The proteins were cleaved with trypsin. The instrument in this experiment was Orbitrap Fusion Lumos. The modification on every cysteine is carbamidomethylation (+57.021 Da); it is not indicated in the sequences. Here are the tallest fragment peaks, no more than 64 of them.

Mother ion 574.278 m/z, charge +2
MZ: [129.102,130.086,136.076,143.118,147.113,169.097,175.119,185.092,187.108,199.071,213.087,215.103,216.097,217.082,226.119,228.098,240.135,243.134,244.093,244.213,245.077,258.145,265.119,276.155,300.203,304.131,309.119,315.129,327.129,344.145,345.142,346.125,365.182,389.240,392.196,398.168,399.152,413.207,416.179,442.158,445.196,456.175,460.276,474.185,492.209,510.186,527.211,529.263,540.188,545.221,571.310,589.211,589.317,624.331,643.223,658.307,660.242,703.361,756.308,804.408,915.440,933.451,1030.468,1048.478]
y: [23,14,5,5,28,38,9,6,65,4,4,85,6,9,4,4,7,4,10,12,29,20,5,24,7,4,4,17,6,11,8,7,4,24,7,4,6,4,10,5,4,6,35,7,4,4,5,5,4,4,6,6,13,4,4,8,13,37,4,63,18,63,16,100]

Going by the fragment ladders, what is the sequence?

From precursor m/z 574.278 and charge 2+, the neutral mass comes to 1146.541 Da.

y ions in order from the C-terminus, measured from water plus a proton (19.018):
y1 147.113: +128.095 = K
y2 276.155: +129.042 = E
y3 389.240: +113.085 = L/I
y4 460.276: +71.036 = A
y5 589.317: +129.041 = E
y6 703.361: +114.044 = N
y7 804.408: +101.047 = T
y8 933.451: +129.043 = E
y9 1048.478: +115.027 = D
What remains between the final y ion and the whole peptide (MH+)? 99.07 = V

Series: b; read from: N-terminus; start: a proton (1.007):
b2 215.103: +214.096 = possibly D + V (order not shown)
b3 344.145: +129.042 = E
b4 445.196: +101.051 = T

Spectrum assigned to VDETNEALEK (calc. 1146.540 Da). These steps cannot tell L from I.

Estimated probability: 99%
Fragment annotation:
y1-H2O: 129.10
y1-NH3: 130.09
y1: 147.11
a2: 187.11
b2: 215.10
TN internal: 216.10
DE-CO internal: 217.08
LE internal: 243.13
NE internal: 244.09
DE internal: 245.08
y2-H2O: 258.15
y2: 276.16
NEA internal: 315.13
ETN-H2O internal: 327.13
b3: 344.15
ETN internal: 345.14
DET internal: 346.13
y3: 389.24
TNEA internal: 416.18
b4: 445.20
y4: 460.28
ETNE internal: 474.19
y5-H2O: 571.31
y5: 589.32
y6: 703.36
y7: 804.41
y8-H2O: 915.44
y8: 933.45
y9-H2O: 1030.47
y9: 1048.48